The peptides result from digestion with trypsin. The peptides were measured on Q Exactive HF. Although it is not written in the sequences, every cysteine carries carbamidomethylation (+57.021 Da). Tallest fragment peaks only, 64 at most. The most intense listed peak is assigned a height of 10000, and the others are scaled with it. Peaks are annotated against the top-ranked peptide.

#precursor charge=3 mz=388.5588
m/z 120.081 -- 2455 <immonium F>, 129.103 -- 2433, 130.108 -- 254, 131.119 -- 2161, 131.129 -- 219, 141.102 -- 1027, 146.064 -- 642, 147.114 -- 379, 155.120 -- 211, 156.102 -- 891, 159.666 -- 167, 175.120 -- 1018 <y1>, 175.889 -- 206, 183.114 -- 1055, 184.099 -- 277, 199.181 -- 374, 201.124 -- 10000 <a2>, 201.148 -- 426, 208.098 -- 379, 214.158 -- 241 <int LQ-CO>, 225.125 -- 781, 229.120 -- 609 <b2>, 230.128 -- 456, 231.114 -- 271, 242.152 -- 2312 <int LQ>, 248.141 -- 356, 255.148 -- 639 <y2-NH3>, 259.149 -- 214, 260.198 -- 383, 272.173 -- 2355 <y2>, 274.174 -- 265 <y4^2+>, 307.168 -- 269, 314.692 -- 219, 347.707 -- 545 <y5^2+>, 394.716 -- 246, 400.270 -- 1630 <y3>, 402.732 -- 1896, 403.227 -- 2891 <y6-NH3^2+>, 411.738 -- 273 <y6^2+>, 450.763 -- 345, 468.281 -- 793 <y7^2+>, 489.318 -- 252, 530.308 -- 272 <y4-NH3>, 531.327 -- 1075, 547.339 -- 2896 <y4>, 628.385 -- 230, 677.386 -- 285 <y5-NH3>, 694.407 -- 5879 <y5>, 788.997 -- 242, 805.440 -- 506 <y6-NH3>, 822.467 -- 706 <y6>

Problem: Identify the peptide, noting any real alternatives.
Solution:
1) DLLQFFKPR: 0.99

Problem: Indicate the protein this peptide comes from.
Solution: Ubiquitin carboxyl-terminal hydrolase 7 (USP7, Q93009), residues 863 to 871.

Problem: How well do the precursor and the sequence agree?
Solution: A theoretical m/z of 388.5572 puts the error at +4.0 ppm.